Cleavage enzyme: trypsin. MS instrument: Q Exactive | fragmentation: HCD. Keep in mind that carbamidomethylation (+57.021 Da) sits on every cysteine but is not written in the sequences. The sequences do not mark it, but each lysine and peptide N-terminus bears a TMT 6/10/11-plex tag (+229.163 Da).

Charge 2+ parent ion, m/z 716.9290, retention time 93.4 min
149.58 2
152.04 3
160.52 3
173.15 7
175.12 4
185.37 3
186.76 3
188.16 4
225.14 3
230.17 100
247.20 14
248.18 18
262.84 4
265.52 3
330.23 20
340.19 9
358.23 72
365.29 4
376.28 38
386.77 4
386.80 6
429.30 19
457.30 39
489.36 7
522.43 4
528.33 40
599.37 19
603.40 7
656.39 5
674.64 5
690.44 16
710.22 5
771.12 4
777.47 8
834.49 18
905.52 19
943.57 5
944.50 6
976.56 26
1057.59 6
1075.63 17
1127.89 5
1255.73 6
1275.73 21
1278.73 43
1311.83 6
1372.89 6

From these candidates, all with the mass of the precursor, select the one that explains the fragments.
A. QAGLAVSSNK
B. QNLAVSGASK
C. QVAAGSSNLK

C, that is, QVAAGSSNLK.

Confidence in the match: high, 99%
Fragment ions: 376.28 is y1, 489.36 is y2, 603.40 is y3, 690.44 is y4, 777.47 is y5, 834.49 is y6, 905.52 is y7, 976.56 is y8, 1075.63 is y9, 358.23 is b1, 457.30 is b2, 528.33 is b3, 599.37 is b4, 656.39 is b5, 944.50 is b8, 1057.59 is b9, 330.23 is a1, 429.30 is a2, 230.17 is intact tag